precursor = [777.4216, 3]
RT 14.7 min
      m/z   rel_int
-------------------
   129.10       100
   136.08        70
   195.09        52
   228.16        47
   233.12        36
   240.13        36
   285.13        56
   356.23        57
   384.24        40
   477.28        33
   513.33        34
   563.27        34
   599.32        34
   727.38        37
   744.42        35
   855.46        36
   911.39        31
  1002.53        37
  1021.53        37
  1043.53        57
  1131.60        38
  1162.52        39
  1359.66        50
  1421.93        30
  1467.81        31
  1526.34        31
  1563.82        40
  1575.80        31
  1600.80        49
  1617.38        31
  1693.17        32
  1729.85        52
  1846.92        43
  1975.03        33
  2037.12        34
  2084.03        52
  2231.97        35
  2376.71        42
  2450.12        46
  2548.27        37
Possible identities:
#1 VKQKVQPYLDEFQKKWHE (probable, 90%)
PTMs: none; Precursor error: +9.0 ppm; Explained intensity: 34%; Bond coverage: 7 of 17; Neutral mass: 2329.243 Da; Stretches of unproven order: V1-Q3, V5-Y8, L9-E11, K14-W16, H17-E18
Assignments: 285.13 y2 | 727.38 y5 | 855.46 y6 | 1002.53 y7 | 1359.66 y10 | 1846.92 y14 | 1975.03 y15 | 356.23 b3 | 1729.85 y13-H2O | 1043.53 y16-NH3^2 | 477.28 b8-H2O^2 | 136.08 Imm-Y

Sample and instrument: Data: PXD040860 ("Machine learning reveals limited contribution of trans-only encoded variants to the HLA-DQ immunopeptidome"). Organism: Homo sapiens. Recorded for this sample: run type: fraction series; material: HLA-homozygous B lymphoblastoid cells; medium: RPMI with 15% fetal bovine serum and sodium pyruvate; extract: HLA-DQ-bound peptides (SPVL3 antibody affinity eluate); fraction: RP-HPLC fraction 21. No protease was used to prepare these peptides. Instrument | TripleTOF 5600.